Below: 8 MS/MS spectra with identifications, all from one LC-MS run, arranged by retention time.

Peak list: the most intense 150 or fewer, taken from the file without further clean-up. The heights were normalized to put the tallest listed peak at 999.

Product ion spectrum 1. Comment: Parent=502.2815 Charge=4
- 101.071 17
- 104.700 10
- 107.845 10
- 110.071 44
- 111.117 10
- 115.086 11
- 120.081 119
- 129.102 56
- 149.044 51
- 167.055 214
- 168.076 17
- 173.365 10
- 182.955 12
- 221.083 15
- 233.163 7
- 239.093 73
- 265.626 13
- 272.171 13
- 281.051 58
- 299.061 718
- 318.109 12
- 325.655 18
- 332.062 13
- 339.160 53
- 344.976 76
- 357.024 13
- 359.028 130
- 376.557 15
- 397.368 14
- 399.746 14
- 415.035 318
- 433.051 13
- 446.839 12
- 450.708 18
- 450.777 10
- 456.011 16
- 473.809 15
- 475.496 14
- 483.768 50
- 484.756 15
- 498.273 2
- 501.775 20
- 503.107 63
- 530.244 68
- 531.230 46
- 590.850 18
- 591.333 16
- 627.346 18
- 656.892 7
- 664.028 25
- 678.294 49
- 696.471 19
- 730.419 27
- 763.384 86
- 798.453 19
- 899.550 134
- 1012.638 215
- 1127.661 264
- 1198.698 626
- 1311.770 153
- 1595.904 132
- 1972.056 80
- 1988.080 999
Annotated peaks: 272.171 = y2; 899.550 = y7; 1012.638 = y8; 1127.661 = y9; 376.557 = y9^3; 1198.698 = y10; 1311.770 = y11; 1595.904 = y13; 798.453 = y13^2; 456.011 = y15^4; 590.850 = y10-H2O^2; 591.333 = y10-NH3^2; 168.076 = b2-H2O; 530.244 = b5-H2O; 531.230 = b5-NH3; 265.626 = b5-H2O^2; 678.294 = b6-NH3; 339.160 = b6-H2O^2; 101.071 = a1; 110.071 = immonium H; 120.081 = immonium F
Call: QGPQHFIADLSKKQRPR (confidence 90%)
Molecular formula: C88H144N30O24; Precursor error: -0.0 ppm; Matched intensity: 38%; Stretches of unproven order: Q1-G2, P3-Q4, H5-F6, S11-R15, P16-R17

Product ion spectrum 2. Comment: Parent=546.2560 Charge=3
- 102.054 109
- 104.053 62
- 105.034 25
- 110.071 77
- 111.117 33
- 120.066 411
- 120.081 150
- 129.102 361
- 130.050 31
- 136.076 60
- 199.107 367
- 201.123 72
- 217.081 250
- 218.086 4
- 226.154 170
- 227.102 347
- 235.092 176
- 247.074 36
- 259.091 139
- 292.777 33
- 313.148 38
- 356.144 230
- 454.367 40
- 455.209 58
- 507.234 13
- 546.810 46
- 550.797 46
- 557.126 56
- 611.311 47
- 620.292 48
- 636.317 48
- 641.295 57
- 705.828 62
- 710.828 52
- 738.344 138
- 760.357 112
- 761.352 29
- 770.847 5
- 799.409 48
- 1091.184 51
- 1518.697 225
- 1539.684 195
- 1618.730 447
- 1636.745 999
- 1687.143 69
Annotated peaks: 120.066 = y1; 235.092 = y2; 641.295 = y5; 738.344 = y6; 705.828 = y12^2; 1539.684 = y13; 227.102 = b2; 356.144 = b3; 455.209 = b4; 636.317 = b11^2; 102.054 = y1-H2O; 217.081 = y2-H2O; 199.107 = a2; 1636.745 = precursor; 226.154 = int(PK); 247.074 = int(MD); 259.091 = int(EE); 104.053 = immonium M; 120.081 = immonium F; 218.086 = y2-H2O M+1
Call: PEEVSKDNPKFMDT (confidence 99%)
Molecular formula: C70H109N17O26S; Precursor error: +0.7 ppm; Matched intensity: 66%; Stretches of unproven order: S5-N8, K10-F11

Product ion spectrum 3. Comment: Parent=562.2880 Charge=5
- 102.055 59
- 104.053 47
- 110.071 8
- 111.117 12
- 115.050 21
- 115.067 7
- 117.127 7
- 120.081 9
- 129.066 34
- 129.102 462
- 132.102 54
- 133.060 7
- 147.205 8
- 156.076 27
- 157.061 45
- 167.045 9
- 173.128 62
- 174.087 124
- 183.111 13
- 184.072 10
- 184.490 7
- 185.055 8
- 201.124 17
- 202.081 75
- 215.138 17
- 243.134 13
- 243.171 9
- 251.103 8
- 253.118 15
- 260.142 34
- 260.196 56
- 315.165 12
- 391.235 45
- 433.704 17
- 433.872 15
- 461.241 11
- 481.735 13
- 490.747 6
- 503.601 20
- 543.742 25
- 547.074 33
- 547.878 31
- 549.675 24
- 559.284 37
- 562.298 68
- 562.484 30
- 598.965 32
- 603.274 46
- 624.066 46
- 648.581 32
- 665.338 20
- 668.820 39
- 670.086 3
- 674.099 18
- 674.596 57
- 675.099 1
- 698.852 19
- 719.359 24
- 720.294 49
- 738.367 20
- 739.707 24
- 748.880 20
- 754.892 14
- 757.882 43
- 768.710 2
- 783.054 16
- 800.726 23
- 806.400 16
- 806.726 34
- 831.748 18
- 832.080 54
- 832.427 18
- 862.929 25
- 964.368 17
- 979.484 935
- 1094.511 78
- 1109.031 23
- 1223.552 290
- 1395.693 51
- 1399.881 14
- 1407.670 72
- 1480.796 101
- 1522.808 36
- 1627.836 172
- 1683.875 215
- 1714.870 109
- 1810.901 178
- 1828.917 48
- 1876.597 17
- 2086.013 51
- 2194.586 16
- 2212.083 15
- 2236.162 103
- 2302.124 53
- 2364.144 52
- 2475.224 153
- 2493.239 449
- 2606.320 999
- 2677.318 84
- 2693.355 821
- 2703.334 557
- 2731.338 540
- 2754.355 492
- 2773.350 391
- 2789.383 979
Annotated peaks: 132.102 = y1; 260.196 = y2; 391.235 = y3; 979.484 = y8; 1094.511 = y9; 1223.552 = y10; 668.820 = y11^2; 1407.670 = y12; 2493.239 = y21; 831.748 = y21^3; 2606.320 = y22; 2693.355 = y23; 202.081 = b2; 315.165 = b3; 1828.917 = b16; 806.400 = b21^3; 243.171 = y2-NH3; 481.735 = y8-NH3^2; 603.274 = y10-H2O^2; 2475.224 = y21-H2O; 184.072 = b2-H2O; 185.055 = b2-NH3; 1810.901 = b16-H2O; 174.087 = a2; 173.128 = int(SL-CO); 183.111 = int(SL-H2O); 201.124 = int(SL); 215.138 = int(LE-CO); 243.134 = int(LE); 260.142 = int(MK); 102.055 = immonium E; 104.053 = immonium M
Call: NSLEEAKKKKEDALEDTRDSEMKL (confidence 90%)
Molecular formula: C116H199N33O45S; Precursor error: +0.6 ppm; Matched intensity: 46%; Stretches of unproven order: E4-D12, T17-E21

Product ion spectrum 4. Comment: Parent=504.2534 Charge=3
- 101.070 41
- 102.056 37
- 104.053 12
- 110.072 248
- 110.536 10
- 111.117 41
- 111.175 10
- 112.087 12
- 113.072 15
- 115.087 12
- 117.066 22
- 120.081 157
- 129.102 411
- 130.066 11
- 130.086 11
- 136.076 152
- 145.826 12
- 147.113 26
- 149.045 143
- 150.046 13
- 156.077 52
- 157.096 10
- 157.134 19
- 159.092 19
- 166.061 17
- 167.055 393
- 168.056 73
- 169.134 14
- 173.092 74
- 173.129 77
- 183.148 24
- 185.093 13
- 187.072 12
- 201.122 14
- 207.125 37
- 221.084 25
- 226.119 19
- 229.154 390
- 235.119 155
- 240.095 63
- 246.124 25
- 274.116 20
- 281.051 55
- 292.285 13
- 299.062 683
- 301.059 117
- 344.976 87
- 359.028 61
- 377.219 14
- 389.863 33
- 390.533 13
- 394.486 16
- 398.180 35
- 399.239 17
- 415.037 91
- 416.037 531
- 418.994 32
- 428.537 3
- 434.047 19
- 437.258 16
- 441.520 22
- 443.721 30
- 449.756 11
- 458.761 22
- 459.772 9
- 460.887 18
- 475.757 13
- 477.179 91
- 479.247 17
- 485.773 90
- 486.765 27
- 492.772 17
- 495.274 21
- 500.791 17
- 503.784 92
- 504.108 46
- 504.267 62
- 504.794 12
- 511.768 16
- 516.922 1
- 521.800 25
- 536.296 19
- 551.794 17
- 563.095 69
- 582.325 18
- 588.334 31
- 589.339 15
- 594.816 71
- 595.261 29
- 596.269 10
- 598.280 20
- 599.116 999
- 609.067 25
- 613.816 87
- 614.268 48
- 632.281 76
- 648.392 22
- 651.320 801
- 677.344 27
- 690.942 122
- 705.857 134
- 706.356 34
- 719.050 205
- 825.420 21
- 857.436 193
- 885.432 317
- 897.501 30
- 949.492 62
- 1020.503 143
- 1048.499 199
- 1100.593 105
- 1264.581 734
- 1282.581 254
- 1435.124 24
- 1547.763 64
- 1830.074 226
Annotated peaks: 229.154 = y2; 399.239 = b3; 536.296 = b4; 651.320 = b5; 885.432 = b7; 1048.499 = b8; 598.280 = b9^2; 1282.581 = b10; 1264.581 = b10-H2O; 857.436 = a7; 1020.503 = a8; 398.180 = int(PHY); 632.281 = int(PHYFS); 102.056 = immonium E; 110.072 = immonium H; 112.087 = immonium R-NH3; 120.081 = immonium F; 136.076 = immonium Y
Call: RELHDPHYFSPI (confidence 99%)
Molecular formula: C70H99N19O19; Precursor error: +1.3 ppm; Matched intensity: 36%; Stretches of unproven order: R1-L3, P6-H7, P11-I12

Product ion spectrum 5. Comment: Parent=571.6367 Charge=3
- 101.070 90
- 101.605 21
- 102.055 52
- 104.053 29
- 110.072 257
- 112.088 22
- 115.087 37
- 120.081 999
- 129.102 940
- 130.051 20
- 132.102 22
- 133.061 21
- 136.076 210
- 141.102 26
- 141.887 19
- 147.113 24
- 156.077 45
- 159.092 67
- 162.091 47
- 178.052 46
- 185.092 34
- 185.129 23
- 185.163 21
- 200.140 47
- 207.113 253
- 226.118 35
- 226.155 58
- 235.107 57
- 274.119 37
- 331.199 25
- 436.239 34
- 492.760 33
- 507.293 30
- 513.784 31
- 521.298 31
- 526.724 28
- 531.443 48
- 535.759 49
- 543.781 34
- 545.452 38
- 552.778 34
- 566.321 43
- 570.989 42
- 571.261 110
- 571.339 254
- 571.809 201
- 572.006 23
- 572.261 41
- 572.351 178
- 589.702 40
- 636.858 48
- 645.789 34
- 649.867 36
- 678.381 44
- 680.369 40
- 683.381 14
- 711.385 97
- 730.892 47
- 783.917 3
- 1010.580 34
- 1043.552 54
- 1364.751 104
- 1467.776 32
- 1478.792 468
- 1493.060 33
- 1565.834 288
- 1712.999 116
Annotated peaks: 436.239 = y4; 513.784 = y9^2; 1364.751 = y13; 711.385 = y14^2; 1478.792 = y15; 1565.834 = y16; 235.107 = b2; 730.892 = y15-H2O^2; 274.119 = b3-H2O; 207.113 = a2; 185.129 = int(AL); 226.118 = int(PGA); 331.199 = int(KTT); 112.088 = immonium R-NH3; 120.081 = immonium F; 136.076 = immonium Y
Call: FSGGPGALRAYSIKTTS (confidence 90%)
Molecular formula: C76H121N21O24; Precursor error: -0.6 ppm; Matched intensity: 43%; Stretches of unproven order: P5-L8, R9-I13, K14-S17

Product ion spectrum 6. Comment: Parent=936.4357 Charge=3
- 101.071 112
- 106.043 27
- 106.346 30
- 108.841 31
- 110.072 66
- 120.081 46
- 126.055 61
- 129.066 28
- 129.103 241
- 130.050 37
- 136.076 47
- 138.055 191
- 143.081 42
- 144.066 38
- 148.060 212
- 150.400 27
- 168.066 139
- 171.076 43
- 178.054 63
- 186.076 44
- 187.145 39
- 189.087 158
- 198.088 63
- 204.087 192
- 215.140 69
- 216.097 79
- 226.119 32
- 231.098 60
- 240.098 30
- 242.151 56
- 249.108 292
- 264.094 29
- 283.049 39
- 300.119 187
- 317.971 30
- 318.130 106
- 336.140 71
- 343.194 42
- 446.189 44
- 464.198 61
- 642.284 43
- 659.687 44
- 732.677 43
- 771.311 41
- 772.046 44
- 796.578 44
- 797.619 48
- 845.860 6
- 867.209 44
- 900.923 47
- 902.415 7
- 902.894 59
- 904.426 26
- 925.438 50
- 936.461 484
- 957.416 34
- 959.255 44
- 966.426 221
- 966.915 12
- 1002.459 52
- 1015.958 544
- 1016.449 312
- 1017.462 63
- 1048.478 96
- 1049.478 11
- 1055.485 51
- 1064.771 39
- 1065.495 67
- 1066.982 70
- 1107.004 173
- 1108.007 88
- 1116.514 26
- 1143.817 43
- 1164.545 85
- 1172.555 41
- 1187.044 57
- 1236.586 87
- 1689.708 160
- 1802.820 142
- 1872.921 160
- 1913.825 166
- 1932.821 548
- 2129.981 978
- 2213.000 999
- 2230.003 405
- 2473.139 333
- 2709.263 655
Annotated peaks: 148.060 = y1; 249.108 = y2; 336.140 = y3; 464.198 = y4; 902.415 = b7; 1689.708 = b13; 966.426 = b15^2; 1015.958 = b16^2; 2129.981 = b17; 1172.555 = b19^2; 1236.586 = b20^2; 130.050 = y1-H2O; 231.098 = y2-H2O; 318.130 = y3-H2O; 446.189 = y4-H2O; 240.098 = b2-H2O; 1913.825 = b15-H2O; 957.416 = b15-H2O^2; 2213.000 = b18-H2O; 1107.004 = b18-H2O^2; 171.076 = int(ST-H2O); 187.145 = int(TL-CO); 189.087 = int(ST); 198.088 = int(QS-H2O); 215.140 = int(TL); 216.097 = int(QS); 242.151 = int(LQ); 101.071 = immonium Q; 110.072 = immonium H; 136.076 = immonium Y
Call: EQSLQC(+57.02)RYPTEHC(+57.02)IEVVTLQSTE (confidence 90%)
Molecular formula: C117H187N33O43S2; Precursor error: -1.8 ppm; Matched intensity: 46%; Stretches of unproven order: E1-R7, Y8-C13, I14-E15, T18-L19

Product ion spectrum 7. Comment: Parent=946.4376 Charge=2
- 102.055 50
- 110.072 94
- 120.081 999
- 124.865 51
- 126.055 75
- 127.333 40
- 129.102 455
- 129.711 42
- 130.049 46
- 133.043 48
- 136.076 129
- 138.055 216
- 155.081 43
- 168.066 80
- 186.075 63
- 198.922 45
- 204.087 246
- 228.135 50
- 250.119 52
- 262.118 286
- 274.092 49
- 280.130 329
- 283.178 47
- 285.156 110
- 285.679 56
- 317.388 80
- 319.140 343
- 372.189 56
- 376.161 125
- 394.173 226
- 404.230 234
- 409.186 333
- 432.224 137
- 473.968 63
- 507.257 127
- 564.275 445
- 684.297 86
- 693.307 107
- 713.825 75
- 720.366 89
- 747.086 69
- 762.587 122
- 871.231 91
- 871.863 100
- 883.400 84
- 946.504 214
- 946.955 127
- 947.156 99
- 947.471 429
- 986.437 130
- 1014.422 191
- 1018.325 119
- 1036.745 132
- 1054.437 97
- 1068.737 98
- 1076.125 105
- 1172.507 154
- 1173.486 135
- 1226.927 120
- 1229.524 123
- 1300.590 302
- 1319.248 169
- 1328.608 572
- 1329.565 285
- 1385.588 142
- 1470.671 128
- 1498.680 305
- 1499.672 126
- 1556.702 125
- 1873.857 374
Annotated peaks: 280.130 = y3; 394.173 = y5; 507.257 = y6; 564.275 = y7; 720.366 = y9; 883.400 = b9; 1014.422 = b10; 1172.507 = b12; 1229.524 = b13; 1328.608 = b14; 1385.588 = b15; 693.307 = b15^2; 1498.680 = b16; 262.118 = y3-H2O; 319.140 = y4-H2O; 1054.437 = b11-NH3; 684.297 = b15-H2O^2; 986.437 = a10; 1300.590 = a14; 228.135 = int(GLG); 285.156 = int(GLGG); 120.081 = immonium F; 1499.672 = b16 M+1
Call: SSSSSFRGSMGTGVGLGGFGG (confidence 90%)
Molecular formula: C78H122N24O29S; Precursor error: +4.0 ppm; Matched intensity: 47%; Stretches of unproven order: S1-S9, G11-T12, F19-G21

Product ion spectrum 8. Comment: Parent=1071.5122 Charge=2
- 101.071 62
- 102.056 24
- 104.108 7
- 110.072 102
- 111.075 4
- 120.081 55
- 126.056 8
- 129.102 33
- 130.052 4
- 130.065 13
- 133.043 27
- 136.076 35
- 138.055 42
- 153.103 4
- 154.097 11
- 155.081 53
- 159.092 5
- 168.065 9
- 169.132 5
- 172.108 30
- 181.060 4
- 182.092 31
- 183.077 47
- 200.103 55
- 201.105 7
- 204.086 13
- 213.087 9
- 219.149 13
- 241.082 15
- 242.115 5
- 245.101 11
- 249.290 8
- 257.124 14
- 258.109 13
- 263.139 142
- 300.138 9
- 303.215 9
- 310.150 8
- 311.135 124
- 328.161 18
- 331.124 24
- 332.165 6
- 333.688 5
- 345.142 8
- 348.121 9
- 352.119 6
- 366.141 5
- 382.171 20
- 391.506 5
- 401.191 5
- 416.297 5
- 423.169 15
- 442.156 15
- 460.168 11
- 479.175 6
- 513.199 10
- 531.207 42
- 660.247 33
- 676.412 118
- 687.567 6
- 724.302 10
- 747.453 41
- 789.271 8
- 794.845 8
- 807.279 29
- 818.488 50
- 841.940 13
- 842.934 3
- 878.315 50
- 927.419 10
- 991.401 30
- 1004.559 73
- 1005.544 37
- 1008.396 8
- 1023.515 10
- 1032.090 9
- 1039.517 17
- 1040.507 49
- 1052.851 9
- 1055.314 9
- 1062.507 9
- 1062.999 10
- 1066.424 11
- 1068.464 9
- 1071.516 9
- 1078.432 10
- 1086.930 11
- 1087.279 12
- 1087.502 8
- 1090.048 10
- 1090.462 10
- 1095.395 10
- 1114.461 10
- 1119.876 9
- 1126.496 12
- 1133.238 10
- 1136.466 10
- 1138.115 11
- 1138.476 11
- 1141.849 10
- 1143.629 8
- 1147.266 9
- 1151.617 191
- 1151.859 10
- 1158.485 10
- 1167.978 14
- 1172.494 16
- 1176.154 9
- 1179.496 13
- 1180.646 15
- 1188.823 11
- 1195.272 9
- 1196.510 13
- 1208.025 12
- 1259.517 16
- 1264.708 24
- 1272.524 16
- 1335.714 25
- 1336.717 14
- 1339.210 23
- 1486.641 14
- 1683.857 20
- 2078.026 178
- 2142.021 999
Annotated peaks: 303.215 = y2; 416.297 = y3; 676.412 = y5; 747.453 = y6; 818.488 = y7; 1004.559 = y9; 1151.617 = y10; 1264.708 = y11; 841.940 = y15^2; 130.052 = b1; 258.109 = b3; 345.142 = b4; 460.168 = b5; 531.207 = b6; 660.247 = b7; 807.279 = b8; 878.315 = b9; 991.401 = b10; 1138.476 = b11; 129.102 = y1-H2O; 183.077 = b2-H2O; 442.156 = b5-H2O; 513.199 = b6-H2O; 789.271 = b8-H2O; 102.056 = a1; 1039.517 = precursor-CH4SO^2; 1062.507 = precursor-H2O^2; 1071.516 = precursor^2; 2142.021 = precursor; 331.124 = int(AGSD); 332.165 = int(M(+15.99)AI); 348.121 = int(AEM(+15.99)); 120.081 = immonium F; 136.076 = immonium Y
Call: (+42.01)-SAGSDAEM(+15.99)AIFGEAAPYLRK (confidence 99%)
Molecular formula: C93H144N24O32S; Precursor error: -0.0 ppm; Matched intensity: 54%; Stretches of unproven order: A2-G3, G12-E13, P16-Y17, R19-K20

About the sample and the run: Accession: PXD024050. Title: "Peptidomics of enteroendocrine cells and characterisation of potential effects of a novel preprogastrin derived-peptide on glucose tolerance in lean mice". The sample derives from Mus musculus. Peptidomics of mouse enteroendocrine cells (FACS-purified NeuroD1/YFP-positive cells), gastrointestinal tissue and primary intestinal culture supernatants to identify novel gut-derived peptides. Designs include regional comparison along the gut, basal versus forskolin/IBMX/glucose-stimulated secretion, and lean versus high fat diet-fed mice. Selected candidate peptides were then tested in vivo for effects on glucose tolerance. Peptides analyzed as is, no protease digest. The measurements were made on Q Exactive.